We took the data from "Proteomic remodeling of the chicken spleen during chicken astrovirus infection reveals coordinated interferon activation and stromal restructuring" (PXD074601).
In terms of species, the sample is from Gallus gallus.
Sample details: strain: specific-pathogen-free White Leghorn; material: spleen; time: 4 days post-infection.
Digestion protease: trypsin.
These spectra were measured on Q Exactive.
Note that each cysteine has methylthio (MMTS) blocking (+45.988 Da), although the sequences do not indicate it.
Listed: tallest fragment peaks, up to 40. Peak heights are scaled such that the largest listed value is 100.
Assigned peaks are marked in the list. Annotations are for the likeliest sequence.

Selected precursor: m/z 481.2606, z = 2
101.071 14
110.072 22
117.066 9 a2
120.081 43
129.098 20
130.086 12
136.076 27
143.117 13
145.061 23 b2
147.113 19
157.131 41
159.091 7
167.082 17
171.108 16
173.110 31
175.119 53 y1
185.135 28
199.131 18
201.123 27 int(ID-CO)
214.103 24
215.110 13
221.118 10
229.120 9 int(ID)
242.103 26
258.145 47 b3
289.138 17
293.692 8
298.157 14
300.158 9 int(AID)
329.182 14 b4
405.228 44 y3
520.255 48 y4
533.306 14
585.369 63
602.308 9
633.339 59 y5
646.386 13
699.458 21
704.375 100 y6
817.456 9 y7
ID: SGLAIDVMR - 99%
Modified residues: none
Elemental formula: C40H72N12O13S
Calculated monoisotopic mass: 960.5063 Da
Precursor mass error: +0.4 ppm
Share of listed intensity explained: 45%
Backbone bonds with an ion: 6 of 8
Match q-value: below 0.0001
Species: Gallus gallus
Measured neutral mass: 960.507 Da